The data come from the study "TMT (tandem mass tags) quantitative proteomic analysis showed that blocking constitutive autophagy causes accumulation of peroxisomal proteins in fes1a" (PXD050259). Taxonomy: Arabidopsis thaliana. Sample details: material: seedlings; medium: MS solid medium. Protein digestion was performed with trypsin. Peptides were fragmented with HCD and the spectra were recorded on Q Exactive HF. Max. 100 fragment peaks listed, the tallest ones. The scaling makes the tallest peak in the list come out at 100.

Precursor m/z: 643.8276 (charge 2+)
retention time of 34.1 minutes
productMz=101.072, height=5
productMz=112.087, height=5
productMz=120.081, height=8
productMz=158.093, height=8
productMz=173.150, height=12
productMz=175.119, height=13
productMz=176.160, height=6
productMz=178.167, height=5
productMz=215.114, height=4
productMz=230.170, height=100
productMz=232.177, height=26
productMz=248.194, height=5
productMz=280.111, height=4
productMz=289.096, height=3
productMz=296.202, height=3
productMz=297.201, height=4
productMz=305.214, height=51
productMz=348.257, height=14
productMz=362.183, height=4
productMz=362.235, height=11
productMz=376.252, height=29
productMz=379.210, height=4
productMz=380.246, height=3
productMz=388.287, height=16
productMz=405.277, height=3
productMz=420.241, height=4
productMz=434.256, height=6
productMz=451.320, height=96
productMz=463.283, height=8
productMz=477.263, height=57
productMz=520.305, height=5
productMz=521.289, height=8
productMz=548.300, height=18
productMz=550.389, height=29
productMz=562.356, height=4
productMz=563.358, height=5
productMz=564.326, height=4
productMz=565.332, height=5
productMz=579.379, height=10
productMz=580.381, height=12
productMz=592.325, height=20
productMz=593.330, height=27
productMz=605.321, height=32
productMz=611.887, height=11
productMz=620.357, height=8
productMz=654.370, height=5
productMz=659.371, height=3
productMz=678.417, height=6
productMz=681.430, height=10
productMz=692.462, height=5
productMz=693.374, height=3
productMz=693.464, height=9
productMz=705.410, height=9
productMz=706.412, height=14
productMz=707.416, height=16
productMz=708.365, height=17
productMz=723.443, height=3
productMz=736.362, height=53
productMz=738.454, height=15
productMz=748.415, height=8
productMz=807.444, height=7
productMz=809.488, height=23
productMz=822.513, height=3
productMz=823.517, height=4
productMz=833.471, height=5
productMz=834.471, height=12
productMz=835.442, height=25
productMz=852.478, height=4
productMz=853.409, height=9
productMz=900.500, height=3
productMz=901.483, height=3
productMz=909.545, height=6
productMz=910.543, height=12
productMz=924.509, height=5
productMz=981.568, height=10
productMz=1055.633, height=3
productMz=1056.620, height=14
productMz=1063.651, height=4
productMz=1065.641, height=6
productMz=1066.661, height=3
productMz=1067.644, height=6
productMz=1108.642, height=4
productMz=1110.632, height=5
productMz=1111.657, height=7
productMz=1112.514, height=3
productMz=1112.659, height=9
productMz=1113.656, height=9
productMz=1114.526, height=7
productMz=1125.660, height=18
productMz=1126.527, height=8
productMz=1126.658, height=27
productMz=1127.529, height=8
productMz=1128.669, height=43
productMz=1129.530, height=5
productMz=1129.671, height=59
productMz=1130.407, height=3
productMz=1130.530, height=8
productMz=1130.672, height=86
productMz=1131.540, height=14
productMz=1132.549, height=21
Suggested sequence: (tmtpro)-ESVQC(cam)FGR
Confidence in the match: high, 90%
Other possibilities: n/a
Mods: a TMTpro tag on the N-terminus and carbamidomethylation on C5
Matched intensity: 10%
Backbone bonds with an ion: 6 of 7
Neutral mass: 1285.641 Da
Residues the ladder does not order: F6-G7
Fragment matches: y1+ = 175.119, y3+ = 379.210, y7+ = 853.409, b1+ = 434.256, b2+ = 521.289, b3+ = 620.357, b4+ = 748.415, y1-NH3+ = 158.093, y2-NH3+ = 215.114, y3-NH3+ = 362.183, immonium Q = 101.072, immonium R-NH3 = 112.087, immonium F = 120.081, tag ion = 305.214